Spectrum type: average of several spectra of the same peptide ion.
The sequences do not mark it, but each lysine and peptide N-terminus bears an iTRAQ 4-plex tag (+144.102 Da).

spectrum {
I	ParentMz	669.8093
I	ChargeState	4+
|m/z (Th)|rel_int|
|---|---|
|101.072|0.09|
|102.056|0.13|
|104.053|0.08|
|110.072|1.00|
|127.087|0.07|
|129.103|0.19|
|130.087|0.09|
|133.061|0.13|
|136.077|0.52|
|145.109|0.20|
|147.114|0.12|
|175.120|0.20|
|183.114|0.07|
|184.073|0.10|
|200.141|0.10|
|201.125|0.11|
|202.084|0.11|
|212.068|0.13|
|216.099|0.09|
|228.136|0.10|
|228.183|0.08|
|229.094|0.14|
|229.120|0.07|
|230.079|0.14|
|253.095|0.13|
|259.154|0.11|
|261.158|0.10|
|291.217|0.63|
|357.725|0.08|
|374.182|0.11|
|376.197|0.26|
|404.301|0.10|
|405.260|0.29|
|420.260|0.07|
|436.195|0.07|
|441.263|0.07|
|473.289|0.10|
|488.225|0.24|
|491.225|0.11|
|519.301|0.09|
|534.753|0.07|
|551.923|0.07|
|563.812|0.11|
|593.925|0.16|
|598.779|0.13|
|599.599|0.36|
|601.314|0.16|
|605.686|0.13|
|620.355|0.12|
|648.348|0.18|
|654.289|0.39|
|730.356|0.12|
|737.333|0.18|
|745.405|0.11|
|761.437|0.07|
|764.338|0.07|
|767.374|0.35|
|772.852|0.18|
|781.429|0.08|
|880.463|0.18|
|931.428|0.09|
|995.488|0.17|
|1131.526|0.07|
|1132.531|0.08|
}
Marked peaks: 175.120 -> y(1), 376.197 -> y(3), 491.225 -> y(4), 654.289 -> y(5), 767.374 -> y(6), 880.463 -> y(7), 995.488 -> y(8), 259.154 -> b(1), 374.182 -> b(2), 488.225 -> b(3), 601.314 -> b(4), 730.356 -> b(5), 931.428 -> b(7), 534.753 -> b(8)^2, 598.779 -> b(9)^2, 737.333 -> b(11)^2, 772.852 -> b(12)^2, 599.599 -> b(14)^3, 764.338 -> b(12)-17^2, 184.073 -> internal SN-18, 200.141 -> internal NI-28, 201.125 -> internal DI-28, 202.084 -> internal SN, 228.136 -> internal NI, 229.120 -> internal DI, 230.079 -> internal DN, 253.095 -> internal HD, 101.072 -> Q immonium, 102.056 -> E immonium, 110.072 -> H immonium, 136.077 -> Y immonium, 145.109 -> tag ion
Likeliest peptide: NDNIESNHQYNAHDILYDNSR
Estimated confidence: high
Mods: only the fixed ones; Calculated monoisotopic mass: 2675.2082 Da; Explained intensity: 61%; Bonds covered: 17 of 20; Residues the ladder does not order: S6-N7, Y10-N11, N19-S20

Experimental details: The sample analysed here came from Plasmodium falciparum. The peptide ions were fragmented by HCD.